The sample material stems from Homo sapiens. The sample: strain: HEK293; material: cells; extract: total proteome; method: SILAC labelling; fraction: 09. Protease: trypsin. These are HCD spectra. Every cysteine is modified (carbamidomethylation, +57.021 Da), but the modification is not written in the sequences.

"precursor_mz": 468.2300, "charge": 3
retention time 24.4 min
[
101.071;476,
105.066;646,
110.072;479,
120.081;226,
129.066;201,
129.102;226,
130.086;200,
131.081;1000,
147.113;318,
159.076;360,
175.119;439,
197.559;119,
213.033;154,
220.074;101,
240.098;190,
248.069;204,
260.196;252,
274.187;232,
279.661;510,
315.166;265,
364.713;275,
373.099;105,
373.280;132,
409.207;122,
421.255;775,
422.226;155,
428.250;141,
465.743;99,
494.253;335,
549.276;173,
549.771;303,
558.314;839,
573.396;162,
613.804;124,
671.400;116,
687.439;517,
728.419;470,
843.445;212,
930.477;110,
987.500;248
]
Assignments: 175.12 y1+, 274.19 y2+, 421.26 y3+, 558.31 y4+, 279.66 y4++, 671.40 y5+, 728.42 y6+, 364.71 y6++, 843.45 y7+, 422.23 y7++, 930.48 y8+, 465.74 y8++, 987.50 y9+, 494.25 y9++, 159.08 b2+, 549.28 y10-H2O++, 549.77 y10-NH3++, 613.80 y11-H2O++, 131.08 a2+, 101.07 Q immonium, 110.07 H immonium, 120.08 F immonium
Shortlist:
1. SAQ(+0.98)QGSDGLHFVR [40%]
2. SAQQ(+0.98)GSDGLHFVR [40%]
3. SAQQGSDGLHFVR with an M+1 precursor [20%]